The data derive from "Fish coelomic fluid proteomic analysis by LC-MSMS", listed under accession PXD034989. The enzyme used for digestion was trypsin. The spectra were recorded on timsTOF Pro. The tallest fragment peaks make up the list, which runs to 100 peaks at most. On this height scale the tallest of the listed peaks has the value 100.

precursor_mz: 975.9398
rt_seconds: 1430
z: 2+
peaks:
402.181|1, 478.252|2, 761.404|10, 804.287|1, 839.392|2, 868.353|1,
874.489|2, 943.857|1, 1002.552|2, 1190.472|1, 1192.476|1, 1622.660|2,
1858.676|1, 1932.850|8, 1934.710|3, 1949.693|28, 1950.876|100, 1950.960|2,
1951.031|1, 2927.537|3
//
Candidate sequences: {"C(cam)IQEEEC(cam)GALPSVHHGK": "probable, 90%"}
Mods: carbamidomethylation on C1 and carbamidomethylation on C7
Calculated monoisotopic mass: 1949.8724 Da
Precursor mass error: -3.8 ppm
Matched intensity: 69%
Cleavages seen: 6 of 16
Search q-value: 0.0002
Measured neutral mass: 1949.865 Da
Order taken from the database: C1-I2, E4-C7, G8-A9, P11-V13, H14-K17
Assignments: 402.181 b3, 478.252 y4, 761.404 y7, 839.392 y15 2+, 874.489 y8, 1002.552 y10, 1190.472 b10, 1950.876 precursor